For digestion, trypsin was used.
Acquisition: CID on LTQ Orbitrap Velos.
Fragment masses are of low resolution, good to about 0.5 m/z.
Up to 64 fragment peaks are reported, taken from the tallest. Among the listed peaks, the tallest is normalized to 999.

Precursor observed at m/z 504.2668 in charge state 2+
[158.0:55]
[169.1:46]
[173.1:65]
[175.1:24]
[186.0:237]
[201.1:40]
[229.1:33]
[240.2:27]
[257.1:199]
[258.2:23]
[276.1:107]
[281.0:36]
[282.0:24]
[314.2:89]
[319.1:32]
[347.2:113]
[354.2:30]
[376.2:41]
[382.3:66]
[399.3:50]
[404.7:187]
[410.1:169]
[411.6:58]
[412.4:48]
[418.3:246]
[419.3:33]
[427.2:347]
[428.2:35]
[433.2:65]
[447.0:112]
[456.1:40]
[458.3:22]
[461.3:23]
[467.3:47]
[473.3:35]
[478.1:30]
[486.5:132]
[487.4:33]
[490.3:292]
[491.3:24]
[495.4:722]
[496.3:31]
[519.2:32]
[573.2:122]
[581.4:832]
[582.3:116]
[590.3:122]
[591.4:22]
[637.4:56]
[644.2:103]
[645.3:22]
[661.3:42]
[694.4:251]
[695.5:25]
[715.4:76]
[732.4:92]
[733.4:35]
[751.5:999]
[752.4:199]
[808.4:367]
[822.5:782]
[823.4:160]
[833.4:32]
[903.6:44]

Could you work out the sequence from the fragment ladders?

The 2+ precursor ion, m/z 504.2668, has neutral mass 1006.519 Da.

y-ion ladder, read starting at the C-terminus, from H2O plus a proton (19.018):
y1 175.1: +156.1 = R
y2 276.1: +101.0 = T
y3 347.2: +71.1 = A
y4 418.3: +71.1 = A
y5 581.4: +163.1 = Y
y6 694.4: +113.0 = L/I
y7 751.5: +57.1 = G
y8 822.5: +71.0 = A
From the last y ion to the intact peptide (MH+): 185.0 = a gap that may be A + N, or G + K/Q (this step gives no order)

The b ladder begins at 1.007 (a proton) and is read from the N-terminus:
b2 186.0: +185.0 = a gap that may be A + N, or G + K/Q (this step gives no order)
b3 257.1: +71.1 = A
b4 314.2: +57.1 = G
b5 427.2: +113.0 = L/I
b6 590.3: +163.1 = Y
b7 661.3: +71.0 = A
b8 732.4: +71.1 = A
b9 833.4: +101.0 = T
MH+ - H2O - last b ion: 156.1 = R

Putting the steps together: (185.0 Da)AGLYAATR. This is not a full sequence. Mass does not tell L from I, so L stands for either.

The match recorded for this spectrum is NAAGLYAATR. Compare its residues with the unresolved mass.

The gap of 185.0 is NA, calculated 185.080.
Whole peptide: calculated 1006.520 Da, measured 1006.519.

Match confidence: secure
Peak labels:
- 169.1: b2-17
- 175.1: y1
- 186.0: b2
- 229.1: a3
- 240.2: b3-17
- 257.1: b3
- 276.1: y2
- 314.2: b4
- 347.2: y3
- 399.3: a5
- 410.1: b5-17
- 418.3: y4
- 419.3: y4 13C
- 427.2: b5
- 428.2: b5 13C
- 495.4: precursor-18(2+)
- 581.4: y5
- 582.3: y5 13C
- 590.3: b6
- 591.4: b6 13C
- 661.3: b7
- 694.4: y6
- 695.5: y6 13C
- 715.4: b8-17
- 732.4: b8
- 751.5: y7
- 752.4: y7 13C
- 822.5: y8
- 823.4: y8 13C
- 833.4: b9